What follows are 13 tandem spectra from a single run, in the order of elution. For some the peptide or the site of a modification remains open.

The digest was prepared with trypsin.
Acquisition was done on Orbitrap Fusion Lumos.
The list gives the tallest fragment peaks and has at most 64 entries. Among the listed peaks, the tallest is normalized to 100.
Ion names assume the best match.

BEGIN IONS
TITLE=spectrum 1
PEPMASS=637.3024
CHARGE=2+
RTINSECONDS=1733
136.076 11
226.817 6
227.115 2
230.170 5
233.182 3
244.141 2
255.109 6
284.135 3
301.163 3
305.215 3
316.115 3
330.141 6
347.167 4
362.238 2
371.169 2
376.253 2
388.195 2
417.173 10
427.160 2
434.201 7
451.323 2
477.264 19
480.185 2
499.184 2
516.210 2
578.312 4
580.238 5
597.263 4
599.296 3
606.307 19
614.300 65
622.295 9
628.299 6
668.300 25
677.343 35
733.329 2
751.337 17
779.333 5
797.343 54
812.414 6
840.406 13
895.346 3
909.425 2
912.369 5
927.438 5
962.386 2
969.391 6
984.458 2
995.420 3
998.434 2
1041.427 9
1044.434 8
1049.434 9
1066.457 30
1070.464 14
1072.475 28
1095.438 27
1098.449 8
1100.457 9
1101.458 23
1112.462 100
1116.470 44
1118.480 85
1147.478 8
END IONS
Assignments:
347.167 y3
434.201 y4
597.263 y5
668.300 y6
797.343 y7
912.369 y8
362.238 b1
477.264 b2
606.307 b3
677.343 b4
840.406 b5
927.438 b6
984.458 b7
330.141 y3-NH3
417.173 y4-NH3
580.238 y5-NH3
779.333 y7-H2O
895.346 y8-NH3
909.425 b6-H2O
578.312 a3
812.414 a5
628.299 parent-H2O^2
316.115 int(DEA)
136.076 Y immonium
305.215 cleaved tag
Match: [+304.2071]-GDEAYSGS[+27.9949]R, probability 85%; alternatively anything else, probability 15%

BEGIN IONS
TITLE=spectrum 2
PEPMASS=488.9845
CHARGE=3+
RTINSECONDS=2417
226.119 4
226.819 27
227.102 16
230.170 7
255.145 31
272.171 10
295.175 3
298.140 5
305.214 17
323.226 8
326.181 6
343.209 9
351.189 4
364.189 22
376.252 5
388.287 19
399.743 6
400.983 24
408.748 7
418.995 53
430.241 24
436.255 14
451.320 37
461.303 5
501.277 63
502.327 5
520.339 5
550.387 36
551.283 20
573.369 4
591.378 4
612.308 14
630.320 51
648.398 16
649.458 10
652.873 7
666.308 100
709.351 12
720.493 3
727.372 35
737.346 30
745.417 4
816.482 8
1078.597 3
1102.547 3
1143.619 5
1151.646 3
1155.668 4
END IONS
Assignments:
451.320 y1
550.387 y2
649.458 y3
720.493 y4
520.339 b2
591.378 b3
648.398 b4
816.482 b6
408.748 b6^2
502.327 b2-H2O
573.369 b3-H2O
399.743 b6-H2O^2
305.214 cleaved tag
Match: K[+304.2071]SAGPAVVK[+304.2071], probability 90%; alternatively [+304.2071]-KSAGPAVVK[+304.2071], probability 10%

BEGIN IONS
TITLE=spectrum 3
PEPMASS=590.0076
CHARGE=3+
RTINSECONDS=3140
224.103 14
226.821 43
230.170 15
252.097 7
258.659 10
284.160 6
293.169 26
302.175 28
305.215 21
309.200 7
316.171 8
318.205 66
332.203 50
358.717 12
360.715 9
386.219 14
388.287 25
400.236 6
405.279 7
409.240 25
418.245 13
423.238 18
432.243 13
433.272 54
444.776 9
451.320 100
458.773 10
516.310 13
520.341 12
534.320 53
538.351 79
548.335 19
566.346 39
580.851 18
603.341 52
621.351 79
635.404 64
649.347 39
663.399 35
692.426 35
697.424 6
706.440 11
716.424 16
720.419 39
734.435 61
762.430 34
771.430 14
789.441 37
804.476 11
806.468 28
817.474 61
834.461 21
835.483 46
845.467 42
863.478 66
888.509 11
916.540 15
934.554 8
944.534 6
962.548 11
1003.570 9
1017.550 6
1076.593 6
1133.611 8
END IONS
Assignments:
451.320 y1
538.351 y2
635.404 y3
318.205 y3^2
692.426 y4
806.468 y5
433.272 b1
534.320 b2
621.351 b3
734.435 b4
863.478 b5
962.548 b6
1076.593 b7
1133.611 b8
520.341 y2-H2O
309.200 y3-H2O^2
789.441 y5-NH3
888.509 y6-NH3
1017.550 y7-NH3
516.310 b2-H2O
603.341 b3-H2O
716.424 b4-H2O
845.467 b5-H2O
944.534 b6-H2O
405.279 a1
706.440 a4
835.483 a5
934.554 a6
305.215 cleaved tag
Match: [+304.2071]-QTSLT[+27.9949]VNGPSK[+304.2071], probability 85%; alternatively anything else, probability 15%

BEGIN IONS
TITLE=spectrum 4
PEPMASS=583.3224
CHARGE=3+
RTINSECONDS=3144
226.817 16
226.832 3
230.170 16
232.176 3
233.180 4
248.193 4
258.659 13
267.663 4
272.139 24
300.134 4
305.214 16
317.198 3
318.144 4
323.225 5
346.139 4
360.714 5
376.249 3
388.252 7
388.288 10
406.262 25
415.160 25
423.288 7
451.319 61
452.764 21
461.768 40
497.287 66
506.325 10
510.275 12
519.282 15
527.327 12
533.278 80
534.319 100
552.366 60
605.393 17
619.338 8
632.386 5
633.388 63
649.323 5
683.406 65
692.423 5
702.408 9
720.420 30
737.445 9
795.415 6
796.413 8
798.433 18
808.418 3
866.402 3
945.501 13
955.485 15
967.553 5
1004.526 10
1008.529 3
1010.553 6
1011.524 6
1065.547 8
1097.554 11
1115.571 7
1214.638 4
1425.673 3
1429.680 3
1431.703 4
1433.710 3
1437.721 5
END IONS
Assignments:
451.319 y1
552.366 y2
683.406 y3
798.433 y4
1115.571 y7
1214.638 y8
406.262 b1
534.319 b2
633.388 b3
720.420 b4
1065.547 b7
1011.524 y6-NH3
1097.554 y7-H2O
702.408 b4-H2O
506.325 a2
605.393 a3
692.423 a4
305.214 cleaved tag
Match: [+304.2071]-TQVSMVDMTK[+304.2071], probability 75%; alternatively anything else, probability 25%

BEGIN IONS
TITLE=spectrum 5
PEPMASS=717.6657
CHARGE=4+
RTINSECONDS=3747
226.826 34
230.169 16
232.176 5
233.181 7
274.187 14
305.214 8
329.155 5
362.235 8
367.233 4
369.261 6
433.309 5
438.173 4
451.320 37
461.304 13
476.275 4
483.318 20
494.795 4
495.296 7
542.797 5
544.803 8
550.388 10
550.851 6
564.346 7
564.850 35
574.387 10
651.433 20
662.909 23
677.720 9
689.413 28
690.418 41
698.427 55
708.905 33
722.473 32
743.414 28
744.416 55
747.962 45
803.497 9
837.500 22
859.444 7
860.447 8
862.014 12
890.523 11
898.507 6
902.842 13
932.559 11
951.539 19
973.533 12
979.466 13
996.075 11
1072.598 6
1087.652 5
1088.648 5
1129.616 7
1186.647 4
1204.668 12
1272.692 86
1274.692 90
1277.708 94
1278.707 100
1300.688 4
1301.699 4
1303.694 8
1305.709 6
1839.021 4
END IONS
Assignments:
451.320 y1
550.388 y2
651.433 y3
722.473 y4
837.500 y5
951.539 y6
476.275 y6^2
544.803 y7^2
369.261 b1^2
483.318 b3^2
564.850 b4^2
662.909 b6^2
698.427 b7^2
747.962 b8^2
862.014 b10^2
890.523 b11^2
677.720 b13^3
433.309 y1-H2O
367.233 int(PVAV)
438.173 int(EGHN)
305.214 cleaved tag
Match: [+304.2071]-K[+304.2071]VEYPVAVVEGHNN[+0.9840]ATVK[+304.2071], probability 98%

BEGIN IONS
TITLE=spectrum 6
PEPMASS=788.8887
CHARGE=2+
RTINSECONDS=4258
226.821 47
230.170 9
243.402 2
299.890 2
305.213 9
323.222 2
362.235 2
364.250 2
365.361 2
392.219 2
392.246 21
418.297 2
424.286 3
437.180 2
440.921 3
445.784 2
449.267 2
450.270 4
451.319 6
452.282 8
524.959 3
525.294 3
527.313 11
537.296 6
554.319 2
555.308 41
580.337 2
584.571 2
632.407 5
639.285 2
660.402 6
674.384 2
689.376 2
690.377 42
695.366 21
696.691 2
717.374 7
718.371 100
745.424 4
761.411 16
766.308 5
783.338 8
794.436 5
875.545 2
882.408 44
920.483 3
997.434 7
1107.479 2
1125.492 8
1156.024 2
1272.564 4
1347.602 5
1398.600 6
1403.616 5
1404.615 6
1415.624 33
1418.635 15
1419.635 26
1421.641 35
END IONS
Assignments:
639.285 y5
783.338 y7
882.408 y8
997.434 y9
1125.492 y10
452.282 b1
580.337 b2
695.366 b3
794.436 b4
766.308 y7-NH3
1107.479 y10-H2O
920.483 b6-H2O
424.286 a1
305.213 cleaved tag
Match: [+304.2071]-FQDVGSFD[-18.0106]YGR, probability 75%; alternatively [+304.2071]-FQDVGS[-18.0106]FDYGR, probability 10%; alternatively anything else, probability 15%

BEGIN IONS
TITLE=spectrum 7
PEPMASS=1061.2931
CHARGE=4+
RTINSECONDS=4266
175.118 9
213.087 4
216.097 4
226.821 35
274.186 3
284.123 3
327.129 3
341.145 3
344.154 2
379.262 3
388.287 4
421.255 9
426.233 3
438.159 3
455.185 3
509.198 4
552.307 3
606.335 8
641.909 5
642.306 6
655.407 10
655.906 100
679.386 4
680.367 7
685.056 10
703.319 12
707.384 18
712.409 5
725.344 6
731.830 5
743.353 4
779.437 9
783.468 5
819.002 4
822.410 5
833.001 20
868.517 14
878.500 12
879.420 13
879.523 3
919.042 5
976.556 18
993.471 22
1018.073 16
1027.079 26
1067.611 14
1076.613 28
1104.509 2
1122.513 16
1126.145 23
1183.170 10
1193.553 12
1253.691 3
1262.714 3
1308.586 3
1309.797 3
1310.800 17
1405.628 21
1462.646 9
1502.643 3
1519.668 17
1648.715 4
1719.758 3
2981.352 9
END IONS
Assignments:
175.118 y1
274.186 y2
421.255 y3
606.335 y5
707.384 y6
822.410 y7
993.471 y9
1122.513 y10
1193.553 y11
1308.586 y12
1405.628 y13
703.319 y13^2
1462.646 y14
731.830 y14^2
1519.668 y15
1648.715 y16
1719.758 y17
552.307 b2
680.367 b3
779.437 b4
878.500 b5
1310.800 b6
655.906 b6^2
783.468 b9^2
833.001 b10^2
868.517 b11^2
919.042 b12^2
976.556 b13^2
1027.079 b14^2
1076.613 b15^2
1126.145 b16^2
1183.170 b17^2
1104.509 y10-H2O
1502.643 y15-NH3
1018.073 b14-H2O^2
1067.611 b15-H2O^2
1253.691 b19-NH3^2
213.087 int(PD)
216.097 int(NT)
284.123 int(PDA)
327.129 int(GGPD)
341.145 int(EGGP)
344.154 int(NTGA)
426.233 int(PGTVA)
Match: [+304.2071]-GW[+3.9949]QVVK[+304.2071]PGTVATDTVVNTGAEGGPDAENGDTGQFVR, probability 90%

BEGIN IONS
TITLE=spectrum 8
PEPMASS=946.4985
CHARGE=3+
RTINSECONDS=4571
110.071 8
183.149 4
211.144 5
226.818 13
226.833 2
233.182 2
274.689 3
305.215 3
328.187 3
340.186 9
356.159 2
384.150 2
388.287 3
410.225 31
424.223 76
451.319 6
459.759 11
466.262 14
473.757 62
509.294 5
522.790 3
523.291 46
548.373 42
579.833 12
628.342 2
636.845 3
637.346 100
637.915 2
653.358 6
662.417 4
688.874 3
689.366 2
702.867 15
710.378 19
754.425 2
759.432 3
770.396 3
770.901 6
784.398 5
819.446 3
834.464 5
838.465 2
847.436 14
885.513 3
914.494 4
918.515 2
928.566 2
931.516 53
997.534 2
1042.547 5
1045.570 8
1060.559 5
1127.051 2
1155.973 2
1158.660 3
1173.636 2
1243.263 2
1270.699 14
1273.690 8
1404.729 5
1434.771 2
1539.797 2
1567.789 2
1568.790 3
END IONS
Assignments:
451.319 y1
548.373 y2
274.689 y2^2
662.417 y3
834.464 y5
931.516 y6
466.262 y6^2
1060.559 y7
1173.636 y8
1270.699 y9
653.358 b3
710.378 b4
847.436 b5
424.223 b5^2
473.757 b6^2
1045.570 b7
523.291 b7^2
1158.660 b8
579.833 b8^2
1273.690 b9
637.346 b9^2
1404.729 b10
702.867 b10^2
1567.789 b11
784.398 b11^2
759.432 y4-H2O
914.494 y6-NH3
1042.547 y7-H2O
628.342 b9-H2O^2
819.446 a5
1539.797 a11
183.149 int(PL-CO)
211.144 int(PL)
328.187 int(VID)
340.186 int(PLE)
384.150 int(PGS[+27.9949]N)
110.071 H immonium
305.215 cleaved tag
1568.790 b11 isotope
Match: [+304.2071]-GQYGHVVIDMYPLEPGS[+27.9949]NPK[+304.2071], probability 90%

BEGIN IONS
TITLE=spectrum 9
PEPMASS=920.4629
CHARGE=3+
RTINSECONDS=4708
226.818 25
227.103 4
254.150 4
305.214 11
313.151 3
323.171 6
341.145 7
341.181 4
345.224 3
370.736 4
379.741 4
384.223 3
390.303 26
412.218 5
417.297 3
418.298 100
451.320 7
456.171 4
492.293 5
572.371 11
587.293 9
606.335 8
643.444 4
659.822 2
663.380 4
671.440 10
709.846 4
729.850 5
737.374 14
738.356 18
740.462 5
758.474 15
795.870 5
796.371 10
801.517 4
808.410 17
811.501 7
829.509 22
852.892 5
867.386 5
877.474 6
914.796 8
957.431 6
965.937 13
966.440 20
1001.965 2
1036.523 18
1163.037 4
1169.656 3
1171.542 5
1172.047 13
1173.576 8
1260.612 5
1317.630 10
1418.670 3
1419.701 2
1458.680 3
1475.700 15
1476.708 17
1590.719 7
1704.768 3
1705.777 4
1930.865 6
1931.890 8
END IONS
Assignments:
345.224 y3
492.293 y4
606.335 y5
737.374 y6
808.410 y7
1036.523 y9
1173.576 y10
587.293 y10^2
1260.612 y11
1317.630 y12
1418.670 y13
709.846 y13^2
1475.700 y14
738.356 y14^2
1590.719 y15
795.870 y15^2
1704.768 y16
852.892 y16^2
1930.865 y18
965.937 y18^2
1171.542 y23^2
418.298 b1
572.371 b3
671.440 b4
758.474 b5
829.509 b6
1169.656 b9
1458.680 y14-NH3
957.431 y18-NH3^2
1163.037 y23-NH3^2
740.462 b5-H2O
811.501 b6-H2O
390.303 a1
643.444 a4
801.517 a6
227.103 int(PE)
254.150 int(PGV)
341.145 int(PEN)
341.181 int(PGVS)
412.218 int(PGVSA)
456.171 int(PENN[+0.9840])
305.214 cleaved tag
796.371 y15^2 isotope
966.440 y18^2 isotope
1172.047 y23^2 isotope
1476.708 y14 isotope
1705.777 y16 isotope
Match: [+304.2071]-IPGVSAPENN[+0.9840]GTGSHDLAMNFGIR, probability 99%

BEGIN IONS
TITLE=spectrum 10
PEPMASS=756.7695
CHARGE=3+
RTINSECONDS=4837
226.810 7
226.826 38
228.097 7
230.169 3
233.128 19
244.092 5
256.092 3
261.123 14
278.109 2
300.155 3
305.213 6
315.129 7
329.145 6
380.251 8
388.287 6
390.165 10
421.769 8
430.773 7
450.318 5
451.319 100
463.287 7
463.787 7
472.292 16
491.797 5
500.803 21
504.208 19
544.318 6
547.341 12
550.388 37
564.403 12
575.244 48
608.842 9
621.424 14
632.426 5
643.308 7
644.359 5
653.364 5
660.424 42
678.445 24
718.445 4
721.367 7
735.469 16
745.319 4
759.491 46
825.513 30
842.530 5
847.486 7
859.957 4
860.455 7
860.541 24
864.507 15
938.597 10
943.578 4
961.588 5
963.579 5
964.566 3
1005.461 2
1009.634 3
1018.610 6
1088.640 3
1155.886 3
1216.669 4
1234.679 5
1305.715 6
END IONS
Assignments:
451.319 y1
550.388 y2
621.424 y3
735.469 y4
864.507 y5
963.579 y6
547.341 b2
660.424 b3
759.491 b4
860.541 b5
961.588 b6
1018.610 b7
1234.679 b9
1305.715 b10
718.445 y4-NH3
847.486 y5-NH3
842.530 b5-H2O
943.578 b6-H2O
1216.669 b9-H2O
632.426 a3
244.092 int(EN)
300.155 int(EAV)
315.129 int(ENA)
305.213 cleaved tag
Match: [+304.2071]-T[+27.9949]LLVTTGSEAVENAVK[+304.2071], probability 90%

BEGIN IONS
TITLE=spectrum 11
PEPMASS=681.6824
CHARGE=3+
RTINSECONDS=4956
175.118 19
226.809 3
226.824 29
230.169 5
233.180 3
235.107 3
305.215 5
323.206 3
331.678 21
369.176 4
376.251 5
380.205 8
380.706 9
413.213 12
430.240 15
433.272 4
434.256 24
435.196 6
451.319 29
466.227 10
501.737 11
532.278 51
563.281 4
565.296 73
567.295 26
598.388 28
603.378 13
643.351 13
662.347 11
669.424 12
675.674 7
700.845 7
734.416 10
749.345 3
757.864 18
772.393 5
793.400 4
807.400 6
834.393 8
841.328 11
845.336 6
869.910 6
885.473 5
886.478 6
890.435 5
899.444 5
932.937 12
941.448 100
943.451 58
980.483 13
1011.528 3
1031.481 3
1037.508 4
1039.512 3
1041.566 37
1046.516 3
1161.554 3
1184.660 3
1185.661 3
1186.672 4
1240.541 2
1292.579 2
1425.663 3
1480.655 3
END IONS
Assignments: nothing assigned
Match: unknown

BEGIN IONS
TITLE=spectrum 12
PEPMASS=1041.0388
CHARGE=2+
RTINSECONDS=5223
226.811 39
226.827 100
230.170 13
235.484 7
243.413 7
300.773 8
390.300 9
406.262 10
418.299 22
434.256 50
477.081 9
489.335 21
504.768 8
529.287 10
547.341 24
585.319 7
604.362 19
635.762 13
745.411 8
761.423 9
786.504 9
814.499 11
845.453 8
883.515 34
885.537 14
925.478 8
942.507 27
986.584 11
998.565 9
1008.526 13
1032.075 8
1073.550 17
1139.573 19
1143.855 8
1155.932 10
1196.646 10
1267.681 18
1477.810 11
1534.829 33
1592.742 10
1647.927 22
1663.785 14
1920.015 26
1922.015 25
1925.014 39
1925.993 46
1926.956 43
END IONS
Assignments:
845.453 y7
942.507 y8
1073.550 y9
1592.742 y13
1663.785 y14
418.299 b1
489.335 b2
1008.526 b6
1139.573 b7
925.478 y8-NH3
390.300 a1
Match: [+304.2071]-LAFN[+0.9840]QEMPPLMSIER, probability 40%; alternatively [+304.2071]-LAFNQ[+0.9840]EMPPLMSIER, probability 35%; alternatively anything else, probability 25%

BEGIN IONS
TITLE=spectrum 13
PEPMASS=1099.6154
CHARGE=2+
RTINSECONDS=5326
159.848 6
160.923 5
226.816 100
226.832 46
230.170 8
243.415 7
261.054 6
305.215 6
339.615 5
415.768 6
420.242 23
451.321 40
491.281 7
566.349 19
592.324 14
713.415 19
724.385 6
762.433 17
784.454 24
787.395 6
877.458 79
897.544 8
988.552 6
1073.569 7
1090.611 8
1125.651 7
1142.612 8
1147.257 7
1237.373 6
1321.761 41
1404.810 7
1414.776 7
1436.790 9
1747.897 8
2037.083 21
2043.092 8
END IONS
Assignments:
451.321 y1
566.349 y2
713.415 y3
784.454 y4
897.544 y5
1125.651 y7
1321.761 y9
1436.790 y10
420.242 b1
491.281 b2
592.324 b3
762.433 b5
877.458 b6
1073.569 b8
1414.776 b11
1747.897 b14
1090.611 parent-H2O^2
305.215 cleaved tag
Match: [+304.2071]-DATGIDPVS[+27.9949]LIAFDK[+304.2071], probability 85%; alternatively anything else, probability 15%